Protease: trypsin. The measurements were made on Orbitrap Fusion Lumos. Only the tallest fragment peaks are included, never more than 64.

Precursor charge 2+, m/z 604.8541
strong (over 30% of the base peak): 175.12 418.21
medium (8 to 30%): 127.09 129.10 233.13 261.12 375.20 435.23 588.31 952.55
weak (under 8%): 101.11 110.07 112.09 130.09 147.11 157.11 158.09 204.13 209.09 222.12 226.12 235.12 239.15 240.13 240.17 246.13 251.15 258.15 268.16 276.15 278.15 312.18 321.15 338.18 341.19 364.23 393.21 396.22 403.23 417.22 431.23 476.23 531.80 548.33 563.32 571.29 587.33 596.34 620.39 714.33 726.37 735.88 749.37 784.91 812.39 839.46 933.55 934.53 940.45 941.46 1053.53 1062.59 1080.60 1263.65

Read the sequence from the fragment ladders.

Neutral precursor mass: 1207.694 Da, from m/z 604.8541 at charge 2+.

The y series is read from the C-terminus and starts from water plus a proton (19.018):
y1 147.11: +128.09 = K
y2 276.15: +129.04 = E
y4 476.23: +200.08 = tentatively A + E, order unknown
y6 726.37: +250.14 = tentatively H + L/I, order unknown
y7 839.46: +113.09 = L/I
y8 952.55: +113.09 = L/I
y9 1080.60: +128.05 = Q
From: last y ion; to: whole peptide (MH+); difference: 128.10 = K

From a start of one proton (1.007), the b ions read from the N-terminal end:
b ion 620.39: +619.38 = a gap, not read here
b ion 933.55: +313.16 = a gap, not read here
b ion 1062.59: +129.04 = E
End of the b ladder to MH+ - H2O: 128.10 = K

Joining the ladders at b 620.39 and y 726.37: 137.05 = H
Joining the ladders at b 620.39 and y 476.23: 113.09 = L/I

Together the steps give KQLLHL<200.08>EK, with each open stretch written as its mass. Any L could be I.

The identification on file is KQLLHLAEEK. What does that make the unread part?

200.08 = AE (calculated 200.080)
Whole peptide: calculated 1207.692 Da, measured 1207.694.

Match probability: 99%
Marked peaks: 101.11 (a1), 110.07 (imm. H), 129.10 (y1-H2O), 130.09 (y1-NH3), 147.11 (y1), 239.15 (b2-H2O), 240.13 (b2-NH3), 258.15 (y2-H2O), 276.15 (y2), 476.23 (y4), 531.80 (b9++), 596.34 (precursor-NH3++), 620.39 (b5), 726.37 (y6), 839.46 (y7), 933.55 (b8), 934.53 (y8-H2O), 952.55 (y8), 1062.59 (b9), 1080.60 (y9)